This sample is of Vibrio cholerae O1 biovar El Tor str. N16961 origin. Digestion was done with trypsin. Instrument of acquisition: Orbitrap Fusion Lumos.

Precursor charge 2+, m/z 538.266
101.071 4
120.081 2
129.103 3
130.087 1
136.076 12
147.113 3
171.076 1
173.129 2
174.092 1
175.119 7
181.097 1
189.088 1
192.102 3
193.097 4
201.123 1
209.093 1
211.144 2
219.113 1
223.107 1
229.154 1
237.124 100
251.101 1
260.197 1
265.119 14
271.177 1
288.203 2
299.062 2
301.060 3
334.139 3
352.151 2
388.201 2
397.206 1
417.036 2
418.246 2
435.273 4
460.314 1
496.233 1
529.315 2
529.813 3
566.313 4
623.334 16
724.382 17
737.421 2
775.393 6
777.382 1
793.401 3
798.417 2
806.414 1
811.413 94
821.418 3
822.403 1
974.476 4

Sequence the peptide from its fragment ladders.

Taking the precursor at m/z 538.266 with its charge of 2+, we get a neutral mass of 1074.517 Da.

y ladder, read from the C-terminal end, beginning with water plus a proton (19.018):
y1 175.119: +156.101 = R
y2 288.203: +113.084 = L/I
y3 435.273: +147.070 = F
y4 566.313: +131.040 = M
y5 623.334: +57.021 = G
y6 724.382: +101.048 = T
y7 811.413: +87.031 = S
y8 974.476: +163.063 = Y
From the last y ion to the intact peptide (MH+): 101.05 = T

b fragments, read from the N-terminus, starting with one proton (1.007):
b2 265.119: +264.112 = tentatively T + Y, order unknown
b3 352.151: +87.032 = S

TYSTGMFLR, calculated mass 1074.517 Da, is the peptide that was matched. These steps cannot tell L from I.

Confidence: confident, 99%
Ion assignments: imm(F) (120.081); imm(Y) (136.076); int. ST-H2O (171.076); y1 (175.119); int. ST (189.088); int. YS-CO (223.107); a2 (237.124); int. YS (251.101); b2 (265.119); y2-NH3 (271.177); y2 (288.203); b3-H2O (334.139); b3 (352.151); y7-H2O²⁺ (397.206); y3-NH3 (418.246); y3 (435.273); y4 (566.313); y5 (623.334); y6 (724.382); y7-H2O (793.401); y7 (811.413); y8 (974.476)